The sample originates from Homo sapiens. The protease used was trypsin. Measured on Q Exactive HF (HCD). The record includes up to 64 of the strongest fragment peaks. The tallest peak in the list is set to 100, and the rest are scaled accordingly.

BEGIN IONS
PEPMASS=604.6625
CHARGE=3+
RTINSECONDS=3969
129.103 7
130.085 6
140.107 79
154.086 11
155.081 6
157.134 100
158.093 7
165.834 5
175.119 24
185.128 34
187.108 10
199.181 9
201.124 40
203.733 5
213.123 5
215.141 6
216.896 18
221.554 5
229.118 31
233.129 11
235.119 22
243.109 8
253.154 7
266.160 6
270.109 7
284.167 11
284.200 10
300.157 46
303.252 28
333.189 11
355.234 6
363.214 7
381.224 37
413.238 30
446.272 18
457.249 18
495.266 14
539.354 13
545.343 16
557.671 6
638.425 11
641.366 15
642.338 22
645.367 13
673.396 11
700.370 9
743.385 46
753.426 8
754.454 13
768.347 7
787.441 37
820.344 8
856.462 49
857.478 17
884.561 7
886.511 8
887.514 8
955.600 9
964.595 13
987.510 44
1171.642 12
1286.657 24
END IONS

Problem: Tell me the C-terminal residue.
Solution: K, that is, lysine.

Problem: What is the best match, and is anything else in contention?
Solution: ALDLLDK[Propionyl]MLTFNPHK
Chance of being right: 0.90

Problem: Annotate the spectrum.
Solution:
* 129.103 = y1-H2O
* 130.085 = y1-NH3
* 157.134 = a2
* 185.128 = b2
* 201.124 = internal LD-CO
* 215.141 = internal LT
* 229.118 = internal LD
* 235.119 = internal PH
* 266.160 = y2-H2O
* 284.167 = y2
* 300.157 = b3
* 363.214 = y3-H2O
* 381.224 = y3
* 413.238 = b4
* 495.266 = y4
* 642.338 = y5
* 700.370 = y11 2+
* 743.385 = y6
* 856.462 = y7
* 987.510 = y8
* 1171.642 = y9
* 1286.657 = y10

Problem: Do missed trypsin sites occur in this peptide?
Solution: None present.